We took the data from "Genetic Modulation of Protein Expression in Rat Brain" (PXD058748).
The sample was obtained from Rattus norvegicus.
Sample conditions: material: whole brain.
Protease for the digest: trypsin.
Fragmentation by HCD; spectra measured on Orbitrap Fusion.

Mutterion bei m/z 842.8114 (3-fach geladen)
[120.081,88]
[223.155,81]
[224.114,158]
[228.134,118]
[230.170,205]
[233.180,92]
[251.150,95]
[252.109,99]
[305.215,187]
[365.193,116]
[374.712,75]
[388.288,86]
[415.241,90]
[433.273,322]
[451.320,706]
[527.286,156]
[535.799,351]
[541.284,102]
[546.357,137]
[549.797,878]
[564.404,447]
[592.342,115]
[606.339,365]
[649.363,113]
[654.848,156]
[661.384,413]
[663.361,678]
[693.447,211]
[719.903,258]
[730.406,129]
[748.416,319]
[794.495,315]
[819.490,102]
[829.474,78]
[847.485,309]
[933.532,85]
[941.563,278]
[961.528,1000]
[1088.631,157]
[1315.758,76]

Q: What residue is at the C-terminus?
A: That is lysine (K).

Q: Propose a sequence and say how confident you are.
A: [+304.2071]-QIDSVNHLNLFFTELK[+304.2071]
Chance of being right: 99%

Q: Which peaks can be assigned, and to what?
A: 451.32 is y1, 564.40 is y2, 693.45 is y3, 794.50 is y4, 941.56 is y5, 1088.63 is y6, 1315.76 is y8, 933.53 is y13++, 433.27 is b1, 546.36 is b2, 661.38 is b3, 748.42 is b4, 847.49 is b5, 961.53 is b6, 549.80 is b7++, 606.34 is b8++, 663.36 is b9++, 719.90 is b10++, 730.41 is b4-H2O, 829.47 is b5-H2O, 541.28 is b7-NH3++, 654.85 is b9-NH3++, 819.49 is a5, 223.16 is int HL-CO, 224.11 is int NH-CO, 228.13 is int LN, 251.15 is int HL, 252.11 is int NH, 365.19 is int NHL, 120.08 is Imm-F, 305.22 is tag ion

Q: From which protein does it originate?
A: Elongator complex protein 1 (Elp1, Q8VHU4), residues 772 to 787; number of other genes with the same peptide: 1.